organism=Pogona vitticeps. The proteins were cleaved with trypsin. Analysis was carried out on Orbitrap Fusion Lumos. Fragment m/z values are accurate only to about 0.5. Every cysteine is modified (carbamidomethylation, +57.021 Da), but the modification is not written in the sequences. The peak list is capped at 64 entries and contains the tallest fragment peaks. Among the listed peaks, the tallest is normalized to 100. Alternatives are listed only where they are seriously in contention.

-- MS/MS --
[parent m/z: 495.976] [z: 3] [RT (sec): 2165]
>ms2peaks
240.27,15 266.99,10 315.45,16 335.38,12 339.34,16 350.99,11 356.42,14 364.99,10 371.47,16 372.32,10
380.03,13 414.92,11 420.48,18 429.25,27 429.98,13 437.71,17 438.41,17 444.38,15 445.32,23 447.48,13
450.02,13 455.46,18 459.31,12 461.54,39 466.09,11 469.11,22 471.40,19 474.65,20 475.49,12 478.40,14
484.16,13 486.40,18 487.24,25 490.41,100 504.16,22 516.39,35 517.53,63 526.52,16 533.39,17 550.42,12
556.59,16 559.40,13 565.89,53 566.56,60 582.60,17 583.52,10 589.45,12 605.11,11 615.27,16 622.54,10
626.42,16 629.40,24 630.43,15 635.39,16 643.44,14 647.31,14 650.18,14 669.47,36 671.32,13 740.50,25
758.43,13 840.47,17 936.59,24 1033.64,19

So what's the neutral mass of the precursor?
1484.906 Da = 3 × (m/z − 1.00728).

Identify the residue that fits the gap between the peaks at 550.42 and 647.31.
The separation is 96.89, consistent with proline (P) at residue mass 97.05.

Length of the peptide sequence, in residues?
The peptide is 14 residues long.

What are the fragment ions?
444.38 [y4], 669.47 [y6], 335.38 [y6++], 740.50 [y7], 420.48 [y8++], 936.59 [y9], 469.11 [y9++], 1033.64 [y10], 517.53 [y10++], 565.89 [y11++], 356.42 [b3], 550.42 [b5], 647.31 [b6], 629.40 [b6-H2O], 490.41 [parent-H2O+++]

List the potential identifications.
- QKVPPPVAPKPSLK | 99%